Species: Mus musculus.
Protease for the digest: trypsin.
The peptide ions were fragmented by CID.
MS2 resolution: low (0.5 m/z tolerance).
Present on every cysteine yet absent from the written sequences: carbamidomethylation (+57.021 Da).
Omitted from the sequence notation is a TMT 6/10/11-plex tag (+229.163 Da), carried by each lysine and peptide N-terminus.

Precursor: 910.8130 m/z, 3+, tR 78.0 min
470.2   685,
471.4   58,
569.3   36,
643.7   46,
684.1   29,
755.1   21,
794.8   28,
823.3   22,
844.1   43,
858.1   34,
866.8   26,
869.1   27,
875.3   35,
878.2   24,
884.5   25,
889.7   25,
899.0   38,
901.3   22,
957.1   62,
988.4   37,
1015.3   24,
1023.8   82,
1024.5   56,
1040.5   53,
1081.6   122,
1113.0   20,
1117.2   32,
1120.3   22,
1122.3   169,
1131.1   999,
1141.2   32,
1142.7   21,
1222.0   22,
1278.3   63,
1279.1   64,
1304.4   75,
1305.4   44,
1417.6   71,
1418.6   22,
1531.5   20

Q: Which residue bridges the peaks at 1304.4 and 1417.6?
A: Gap of 113.2 observed, consistent with residue mass 113.1 for leucine or isoleucine (L/I).

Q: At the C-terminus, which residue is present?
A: Arginine [R].

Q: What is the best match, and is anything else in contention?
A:
* QAQLQELTYLNGGSENADVPVVR (very high)

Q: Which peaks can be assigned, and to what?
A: y4 = 470.2 | y4 iso1 = 471.4 | y5 = 569.3 | y6 = 684.1 | y7 = 755.1 | b12²⁺ = 794.8 | b13²⁺ = 823.3 | b14²⁺ = 866.8 | y8 = 869.1 | b16²⁺ = 988.4 | b17²⁺ = 1023.8 | b7 = 1040.5 | b18²⁺ = 1081.6 | b19-H2O²⁺ or b19-NH3²⁺ = 1122.3 | b19²⁺ = 1131.1 | b9 = 1304.4 | b9 iso1 = 1305.4 | b10 = 1417.6 | b10 iso1 = 1418.6 | b11 = 1531.5

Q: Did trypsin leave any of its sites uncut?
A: No.

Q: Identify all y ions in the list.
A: y4, y5, y6, y7 and y8.

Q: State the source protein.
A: KH domain-containing, RNA-binding, signal transduction-associated protein 3 (Khdrbs3, Q9R226), residues 165 to 187.